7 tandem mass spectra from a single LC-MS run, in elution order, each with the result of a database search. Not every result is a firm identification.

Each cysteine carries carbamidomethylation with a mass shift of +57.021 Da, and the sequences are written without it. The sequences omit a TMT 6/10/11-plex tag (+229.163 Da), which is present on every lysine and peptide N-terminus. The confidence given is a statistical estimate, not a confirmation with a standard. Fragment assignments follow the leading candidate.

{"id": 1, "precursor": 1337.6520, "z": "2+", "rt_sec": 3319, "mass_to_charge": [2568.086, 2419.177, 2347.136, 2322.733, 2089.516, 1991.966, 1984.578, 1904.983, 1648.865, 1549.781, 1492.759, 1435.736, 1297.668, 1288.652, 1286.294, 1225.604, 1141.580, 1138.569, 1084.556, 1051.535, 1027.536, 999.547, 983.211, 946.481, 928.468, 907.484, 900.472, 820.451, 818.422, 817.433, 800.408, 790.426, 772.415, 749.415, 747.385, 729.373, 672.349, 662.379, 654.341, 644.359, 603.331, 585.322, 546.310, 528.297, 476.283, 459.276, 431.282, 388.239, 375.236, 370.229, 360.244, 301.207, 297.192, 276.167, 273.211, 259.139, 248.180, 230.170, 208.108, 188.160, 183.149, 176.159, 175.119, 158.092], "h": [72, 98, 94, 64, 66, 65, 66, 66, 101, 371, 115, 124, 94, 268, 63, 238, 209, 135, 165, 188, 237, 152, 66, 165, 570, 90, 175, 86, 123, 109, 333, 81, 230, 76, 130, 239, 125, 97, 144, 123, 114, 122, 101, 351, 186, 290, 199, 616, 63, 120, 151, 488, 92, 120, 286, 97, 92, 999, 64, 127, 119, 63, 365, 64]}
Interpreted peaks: y1 +R at 175.119, y2 +T at 276.167, y3 +V at 375.236, y4 +T at 476.283, y6 +SV at 662.379, y7 +S at 749.415, y8 +A at 820.451, y9 +S at 907.484, y11 +GS at 1051.535, y12 +S at 1138.569, y13 +S at 1225.604, y15 +PI at 1435.736, y16 +G at 1492.759, y17 +G at 1549.781, b1 +A at 301.207, b2 +S at 388.239, b3 +A at 459.276, b4 +S at 546.310, b5 +G at 603.331, y1-17 at 158.092, y2-17 at 259.139, b2-18 at 370.229, b4-18 at 528.297, b5-18 at 585.322, b6-98 at 672.349, b7-98 at 729.373, b8-98 at 800.408, b9-98 at 928.468, b10-98 at 1027.536, b11-98 at 1084.556, b12-98 at 1141.580, a1 at 273.211, a2 at 360.244, a3 at 431.282, prec-98(2+) at 1288.652, tag ion at 230.170
Proposed peptide: ASASGS[Phospho]GAQVGGPISSGSSASSVTVTR
Match confidence: 98%
Competing matches: none

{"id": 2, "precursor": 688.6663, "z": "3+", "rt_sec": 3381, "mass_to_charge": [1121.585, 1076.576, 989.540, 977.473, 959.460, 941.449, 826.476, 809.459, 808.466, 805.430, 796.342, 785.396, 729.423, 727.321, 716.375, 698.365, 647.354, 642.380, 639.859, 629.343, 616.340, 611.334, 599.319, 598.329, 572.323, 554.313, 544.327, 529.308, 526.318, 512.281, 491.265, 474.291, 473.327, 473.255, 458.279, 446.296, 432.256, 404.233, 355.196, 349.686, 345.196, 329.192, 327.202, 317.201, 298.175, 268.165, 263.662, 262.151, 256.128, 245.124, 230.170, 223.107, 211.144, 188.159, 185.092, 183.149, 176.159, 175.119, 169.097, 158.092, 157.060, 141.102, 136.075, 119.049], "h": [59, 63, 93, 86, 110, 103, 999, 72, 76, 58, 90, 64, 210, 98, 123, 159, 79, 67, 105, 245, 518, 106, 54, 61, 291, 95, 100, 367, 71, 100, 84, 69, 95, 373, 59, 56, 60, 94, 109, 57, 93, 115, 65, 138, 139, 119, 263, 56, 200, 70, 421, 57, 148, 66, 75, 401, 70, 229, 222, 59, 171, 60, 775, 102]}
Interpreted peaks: y1 +R at 175.119, y2 +S at 262.151, y4 +AV at 432.256, y5 +P at 529.308, y6 +S at 616.340, y7 +I at 729.423, y8 +P at 826.476, y9 +Y at 989.540, y10 +S at 1076.576, b1 +S at 317.201, b2 +S at 404.233, b5 +S[Phospho]VG at 727.321, y1-17 at 158.092, y2-17 at 245.124, y5-17 at 512.281, y6-18 at 598.329, y6-17 at 599.319, y8-18 at 808.466, b3-98 at 473.255, b4-98 at 572.323, b5-98 at 629.343, b6-98 at 716.375, b6-18 at 796.342, b9-98 at 977.473, internal PA-28 at 141.102, internal PA at 169.097, internal PI-28 at 183.149, internal SP at 185.092, internal PI at 211.144, internal SPA at 256.128, internal PAV at 268.165, internal PIS at 298.175, internal SPAV at 355.196, imm. Y at 136.075, tag ion at 230.170
Proposed peptide: SSS[Phospho]VGSSSSYPISPAVSR
Match confidence: 65%
Competing matches: SSSVGS[Phospho]SSSYPISPAVSR (20%)

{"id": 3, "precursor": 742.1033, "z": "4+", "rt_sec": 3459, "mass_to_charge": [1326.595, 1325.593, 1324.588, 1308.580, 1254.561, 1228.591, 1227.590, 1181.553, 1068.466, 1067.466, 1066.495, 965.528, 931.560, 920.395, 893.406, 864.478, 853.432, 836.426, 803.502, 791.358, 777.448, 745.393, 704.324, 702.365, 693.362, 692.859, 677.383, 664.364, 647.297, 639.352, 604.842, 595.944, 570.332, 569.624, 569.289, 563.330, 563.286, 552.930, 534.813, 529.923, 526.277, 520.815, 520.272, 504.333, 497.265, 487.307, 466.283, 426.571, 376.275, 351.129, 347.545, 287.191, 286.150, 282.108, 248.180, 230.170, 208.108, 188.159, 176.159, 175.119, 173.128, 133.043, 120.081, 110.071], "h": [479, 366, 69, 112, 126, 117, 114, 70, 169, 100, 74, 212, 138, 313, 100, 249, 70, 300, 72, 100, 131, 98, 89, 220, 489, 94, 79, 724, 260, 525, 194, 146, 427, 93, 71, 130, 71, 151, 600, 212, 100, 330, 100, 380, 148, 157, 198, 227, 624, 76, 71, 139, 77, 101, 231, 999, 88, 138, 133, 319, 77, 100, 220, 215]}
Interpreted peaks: y1 +K at 376.275, y2 +Q at 504.333, y3 +C at 664.364, y4 +L at 777.448, y5 +S at 864.478, y6 +T at 965.528, b3 +KSE at 803.502, b5 +AG at 931.560, b5(2+) at 466.283, b6(2+) +H at 534.813, b7(2+) +A at 570.332, y2-17 at 487.307, b8-98(2+) at 604.842, imm. H at 110.071, imm. C(cam) at 133.043, tag ion at 230.170
Proposed peptide: KSEAGHAS[Phospho]S[Phospho]PDSEVTSLCQK
Match confidence: 75%
Competing matches: KSEAGHAS[Phospho]SPDS[Phospho]EVTSLCQK (15%); KSEAGHASS[Phospho]PDS[Phospho]EVTSLCQK (10%)

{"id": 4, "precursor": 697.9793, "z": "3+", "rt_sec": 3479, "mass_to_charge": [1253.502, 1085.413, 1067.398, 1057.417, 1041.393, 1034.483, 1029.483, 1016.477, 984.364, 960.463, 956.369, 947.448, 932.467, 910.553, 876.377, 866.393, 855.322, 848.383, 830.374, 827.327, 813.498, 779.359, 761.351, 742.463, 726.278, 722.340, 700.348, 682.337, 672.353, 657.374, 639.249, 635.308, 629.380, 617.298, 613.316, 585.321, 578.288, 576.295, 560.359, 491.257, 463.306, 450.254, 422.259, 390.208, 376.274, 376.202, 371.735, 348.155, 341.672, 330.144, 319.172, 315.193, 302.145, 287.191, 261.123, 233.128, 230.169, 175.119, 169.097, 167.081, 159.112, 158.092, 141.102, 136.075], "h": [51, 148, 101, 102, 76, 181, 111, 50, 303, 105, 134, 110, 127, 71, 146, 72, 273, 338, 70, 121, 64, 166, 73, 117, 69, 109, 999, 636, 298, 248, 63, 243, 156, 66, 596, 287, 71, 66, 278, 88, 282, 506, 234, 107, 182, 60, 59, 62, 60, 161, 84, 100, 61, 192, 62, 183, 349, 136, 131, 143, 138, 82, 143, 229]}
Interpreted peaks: y1 +R at 175.119, y3 +GS at 319.172, y4 +A at 390.208, y5 +T at 491.257, y6 +S at 578.288, y7 +G at 635.308, y8 +S at 722.340, y9 +G at 779.359, b1 +G at 287.191, b2 +Y at 450.254, b3 +Y at 613.316, b4 +S at 700.348, b6 +PY at 960.463, y1-17 at 158.092, y3-17 at 302.145, y7-18 at 617.298, y9-18 at 761.351, y10-98 at 848.383, y11-98 at 947.448, y12-98 at 1034.483, b4-18 at 682.337, b7-18 at 1029.483, a2 at 422.259, a3 at 585.321, a4 at 672.353, a6 at 932.467, internal PY-28 at 233.128, internal PY at 261.123, internal YSP-18 at 330.144, internal YSP at 348.155, imm. Y at 136.075, tag ion at 230.169
Proposed peptide: GYYSPYSVS[Phospho]GSGSTAGSR
Match confidence: 55%
Competing matches: GYYSPYS[Phospho]VSGSGSTAGSR (40%)

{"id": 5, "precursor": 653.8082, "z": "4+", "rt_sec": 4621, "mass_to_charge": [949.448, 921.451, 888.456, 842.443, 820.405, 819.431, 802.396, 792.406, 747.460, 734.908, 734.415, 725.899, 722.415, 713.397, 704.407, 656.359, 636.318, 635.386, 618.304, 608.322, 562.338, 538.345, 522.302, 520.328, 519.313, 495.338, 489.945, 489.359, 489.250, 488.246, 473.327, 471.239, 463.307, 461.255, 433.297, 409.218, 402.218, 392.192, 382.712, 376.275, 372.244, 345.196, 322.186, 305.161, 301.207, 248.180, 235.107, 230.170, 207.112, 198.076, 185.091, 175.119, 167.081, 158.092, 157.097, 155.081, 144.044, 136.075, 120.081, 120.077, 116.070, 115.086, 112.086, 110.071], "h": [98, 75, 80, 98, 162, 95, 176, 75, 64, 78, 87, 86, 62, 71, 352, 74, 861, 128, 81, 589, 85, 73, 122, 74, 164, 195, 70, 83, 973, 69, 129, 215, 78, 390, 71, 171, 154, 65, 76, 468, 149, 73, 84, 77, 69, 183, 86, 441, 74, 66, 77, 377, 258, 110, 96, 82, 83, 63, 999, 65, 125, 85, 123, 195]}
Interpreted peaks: y1 +R at 175.119, y2 +F at 322.186, y3 +S at 409.218, y4 +L at 522.302, y5 +L at 635.386, b1 +D at 345.196, b2 +G at 402.218, b3 +S at 489.250, b4 +F at 636.318, b6 +PS at 820.405, b7 +E at 949.448, y1-17 at 158.092, y2-17 at 305.161, y3-17 at 392.192, y6-98 at 704.407, y7-98 at 819.431, b3-18 at 471.239, b4-18 at 618.304, a3 at 461.255, a4 at 608.322, a6 at 792.406, a7 at 921.451, internal PG at 155.081, internal PS-28 at 157.097, internal PS-18 at 167.081, internal PS at 185.091, internal SF-28 at 207.112, internal SF at 235.107, imm. R-17 at 112.086, imm. F at 120.081, tag ion at 230.170
Proposed peptide: DGSFPSEPGLRRS[Phospho]DS[Phospho]LLSFR
Match confidence: 85%
Competing matches: DGSFPS[Phospho]EPGLRRSDS[Phospho]LLSFR (5%)

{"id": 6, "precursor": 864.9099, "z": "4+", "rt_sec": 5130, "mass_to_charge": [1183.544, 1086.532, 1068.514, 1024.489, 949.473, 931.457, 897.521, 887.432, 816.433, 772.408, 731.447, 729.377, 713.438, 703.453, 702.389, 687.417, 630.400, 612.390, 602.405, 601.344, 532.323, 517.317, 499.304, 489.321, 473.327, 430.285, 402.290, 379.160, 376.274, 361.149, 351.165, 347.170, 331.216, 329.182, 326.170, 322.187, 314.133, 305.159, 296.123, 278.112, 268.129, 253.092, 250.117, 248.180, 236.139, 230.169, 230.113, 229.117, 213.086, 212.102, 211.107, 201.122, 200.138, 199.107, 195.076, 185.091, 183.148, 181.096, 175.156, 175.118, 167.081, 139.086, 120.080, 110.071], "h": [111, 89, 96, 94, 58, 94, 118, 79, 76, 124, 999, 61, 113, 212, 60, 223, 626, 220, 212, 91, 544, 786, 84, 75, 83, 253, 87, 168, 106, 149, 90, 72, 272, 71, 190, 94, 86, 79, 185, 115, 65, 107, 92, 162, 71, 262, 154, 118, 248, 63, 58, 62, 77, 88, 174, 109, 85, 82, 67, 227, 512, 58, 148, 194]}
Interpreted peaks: y1 +R at 175.118, y2 +F at 322.187, y4 +PL at 532.323, b1 +T at 331.216, b2 +V at 430.285, b3 +S at 517.317, b4 +L at 630.400, b5 +T at 731.447, y2-17 at 305.159, y5-98 at 601.344, y6-98 at 702.389, y7-98 at 816.433, y8-98 at 931.457, y9-98 at 1068.514, y10-98 at 1183.544, b3-18 at 499.304, b4-18 at 612.390, b5-18 at 713.438, b7-98 at 897.521, a2 at 402.290, a3 at 489.321, a4 at 602.405, a5 at 703.453, internal TP-18 at 181.096, internal PD-28 at 185.091, internal TP at 199.107, internal SL at 201.122, internal VE-18 at 211.107, internal TQ-18 at 212.102, internal PD at 213.086, internal VE at 229.117, internal TQ at 230.113, internal DH at 253.092, internal TPD-18 at 296.123, internal TPD at 314.133, internal PDL at 326.170, internal TQV at 329.182, imm. H at 110.071, imm. F at 120.080, tag ion at 230.169
Proposed peptide: TVSLTPS[Phospho]PTTQVETPDLVDHDNTS[Phospho]PLFR
Match confidence: 65%
Competing matches: TVSLTPSPTTQVET[Phospho]PDLVDHDNTS[Phospho]PLFR (20%); TVSLTPSPTT[Phospho]QVETPDLVDHDNTS[Phospho]PLFR (5%)

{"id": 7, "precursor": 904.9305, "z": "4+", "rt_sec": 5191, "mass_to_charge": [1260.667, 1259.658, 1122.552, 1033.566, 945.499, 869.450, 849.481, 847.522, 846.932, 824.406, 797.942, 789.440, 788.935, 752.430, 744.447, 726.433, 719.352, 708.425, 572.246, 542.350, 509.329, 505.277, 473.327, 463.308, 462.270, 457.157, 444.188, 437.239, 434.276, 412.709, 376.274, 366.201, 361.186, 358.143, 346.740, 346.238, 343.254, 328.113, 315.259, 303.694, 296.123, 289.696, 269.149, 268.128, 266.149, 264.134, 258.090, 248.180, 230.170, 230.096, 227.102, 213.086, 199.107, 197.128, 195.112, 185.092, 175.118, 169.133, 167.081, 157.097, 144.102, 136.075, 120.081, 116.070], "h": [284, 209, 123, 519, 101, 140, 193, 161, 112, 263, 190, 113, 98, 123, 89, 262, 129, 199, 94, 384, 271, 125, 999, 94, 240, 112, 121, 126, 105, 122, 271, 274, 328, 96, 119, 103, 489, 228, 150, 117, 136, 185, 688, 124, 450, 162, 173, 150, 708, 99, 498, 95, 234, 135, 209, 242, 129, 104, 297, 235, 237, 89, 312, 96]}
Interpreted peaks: y1 +R at 175.118, y6 at 752.430, y7 +P at 849.481, y9 +PS at 1033.566, y11 +PE at 1259.658, b1 +I at 343.254, b6 at 945.499, b3-98 at 509.329, b6-98 at 847.522, a1 at 315.259, imm. Y at 136.075, tag ion at 230.170, y11 M+1 at 1260.667
Proposed peptide: IPS[Phospho]PLQPEMQGTPDDEPSEPEPSPSTLIYR
Match confidence: 90%
Competing matches: none

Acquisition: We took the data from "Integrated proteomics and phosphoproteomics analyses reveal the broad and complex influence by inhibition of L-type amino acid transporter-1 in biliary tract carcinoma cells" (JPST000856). Sample: Homo sapiens. The sample: strain: KKU-213; material: biliary tract cancer cells; extract: IMAC phosphopeptide enrichment. The protease here was trypsin. The instrument in this experiment was Q Exactive.